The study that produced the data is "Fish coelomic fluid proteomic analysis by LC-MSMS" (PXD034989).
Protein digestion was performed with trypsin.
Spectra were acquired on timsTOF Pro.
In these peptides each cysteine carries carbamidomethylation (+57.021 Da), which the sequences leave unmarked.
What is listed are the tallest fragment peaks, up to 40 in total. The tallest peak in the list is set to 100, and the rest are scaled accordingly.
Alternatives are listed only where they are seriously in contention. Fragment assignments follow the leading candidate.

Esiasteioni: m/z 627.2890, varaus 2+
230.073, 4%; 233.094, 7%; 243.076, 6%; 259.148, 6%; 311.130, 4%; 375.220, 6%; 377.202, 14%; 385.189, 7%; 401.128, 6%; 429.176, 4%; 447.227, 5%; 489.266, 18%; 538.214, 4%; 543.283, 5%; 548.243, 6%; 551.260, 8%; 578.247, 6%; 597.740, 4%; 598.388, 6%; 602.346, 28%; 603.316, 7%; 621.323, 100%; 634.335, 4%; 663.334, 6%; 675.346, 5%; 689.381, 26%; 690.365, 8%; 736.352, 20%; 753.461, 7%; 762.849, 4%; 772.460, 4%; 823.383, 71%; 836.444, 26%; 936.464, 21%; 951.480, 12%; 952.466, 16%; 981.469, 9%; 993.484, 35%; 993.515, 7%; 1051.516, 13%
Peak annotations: 377.20: y3+ +TEK | 621.32: y5+ +PF | 736.35: y6+ +D | 823.38: y7+ +S | 936.46: y8+ +L | 993.48: y9+ +G | 603.32: y5-H2O+ | 243.08: b2-H2O+ | 233.09: a2+
Shortlist:
1. EMGLSDPFTEK | 99%
Modifications: none
Calculated mass: 1252.5646 Da
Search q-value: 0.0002
Measured neutral mass: 1252.563 Da
Stretches of unproven order: E1-M2, P7-F8, T9-K11
Likely also present: SDTDFSINDLK (2+, m/z 627.79): 375.22: y3+ | 489.27: y4+ | 602.35: y5+ | 689.38: y6+ | 836.44: y7+ | 951.48: y8+